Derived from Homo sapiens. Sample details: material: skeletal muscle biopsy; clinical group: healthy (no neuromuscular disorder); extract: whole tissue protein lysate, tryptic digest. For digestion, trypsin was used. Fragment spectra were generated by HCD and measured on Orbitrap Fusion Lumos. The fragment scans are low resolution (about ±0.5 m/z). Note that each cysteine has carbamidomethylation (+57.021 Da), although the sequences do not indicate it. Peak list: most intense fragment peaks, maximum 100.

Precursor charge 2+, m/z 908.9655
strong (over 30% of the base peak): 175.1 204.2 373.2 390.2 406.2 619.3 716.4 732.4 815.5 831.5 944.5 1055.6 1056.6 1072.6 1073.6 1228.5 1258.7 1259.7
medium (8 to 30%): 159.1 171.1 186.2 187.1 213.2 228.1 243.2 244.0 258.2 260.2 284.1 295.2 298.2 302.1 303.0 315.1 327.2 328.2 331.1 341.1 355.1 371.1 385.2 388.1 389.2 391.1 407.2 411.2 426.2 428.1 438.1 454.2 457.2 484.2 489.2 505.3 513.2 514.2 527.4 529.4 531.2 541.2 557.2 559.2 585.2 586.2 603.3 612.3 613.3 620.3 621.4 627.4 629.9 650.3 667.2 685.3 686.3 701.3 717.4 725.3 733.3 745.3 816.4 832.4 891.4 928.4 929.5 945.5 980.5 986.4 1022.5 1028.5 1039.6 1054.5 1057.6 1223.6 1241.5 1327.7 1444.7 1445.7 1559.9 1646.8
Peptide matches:
1. GLSDGEWQLVLNVW(ox)GK (0.75)
2. something else (0.25)
Measured neutral mass: 1815.916 Da
Ion assignments:
204.2	y2
406.2	y3
505.3	y4
619.3	y5
732.4	y6
831.5	y7
944.5	y8
1072.6	y9
1258.7	y10
629.9	y10²⁺
1444.7	y12
1559.9	y13
1646.8	y14
171.1	b2
258.2	b3
373.2	b4
559.2	b6
745.3	b7
986.4	b9
186.2	y2-H2O
388.1	y3-H2O
389.2	y3-NH3
1055.6	y9-NH3
355.1	b4-H2O
541.2	b6-H2O
531.2	a6
159.1	immonium W
407.2	y3 M+1
620.3	y5 M+1
733.3	y6 M+1
832.4	y7 M+1
945.5	y8 M+1
1056.6	y9-NH3 M+1
1073.6	y9 M+1
1259.7	y10 M+1
1445.7	y12 M+1